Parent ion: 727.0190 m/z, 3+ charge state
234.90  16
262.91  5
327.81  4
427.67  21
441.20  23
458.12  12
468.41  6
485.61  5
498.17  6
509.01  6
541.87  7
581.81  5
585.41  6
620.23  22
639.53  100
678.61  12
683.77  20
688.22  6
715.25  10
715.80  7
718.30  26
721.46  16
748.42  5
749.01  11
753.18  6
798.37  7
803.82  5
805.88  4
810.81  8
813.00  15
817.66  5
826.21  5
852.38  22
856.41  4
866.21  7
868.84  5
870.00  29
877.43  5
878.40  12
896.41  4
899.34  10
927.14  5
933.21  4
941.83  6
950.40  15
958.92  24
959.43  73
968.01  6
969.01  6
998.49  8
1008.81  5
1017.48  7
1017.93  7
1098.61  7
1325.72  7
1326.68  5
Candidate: YVYEEEKGVLDGLKDYMK
Estimated confidence: 99%
PTMs: none | Molecular formula: C99H151N21O32S | Error: -9.3 ppm | Matched intensity: 50% | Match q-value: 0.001 | Source protein: Carboxyl transferase (TOL2_C38230, K0NC06) | Species: Desulfobacula toluolica | Neutral mass: 2178.035 Da
Explained peaks:
ion	m/z
y7^2	427.67
y3	441.20
y9^2	541.87
y11^2	620.23
y16^3	639.53
b17^3	678.61
y12^2	683.77
b15^2	870.00
y15^2	877.43
y16-17^2 or y16-18^2	950.40
y16^2	959.43
b8	998.49
b11	1325.72
b11 M+1	1326.68

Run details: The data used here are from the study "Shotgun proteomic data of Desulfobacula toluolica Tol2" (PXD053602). The specimen is from Desulfobacula toluolica Tol2. Sample conditions: strain: Tol2; material: cells. Enzyme used for proteolysis: trypsin. Tandem mass spectra were obtained on Bruker Daltonics amaZon series. MS2 resolution: low (0.5 m/z tolerance).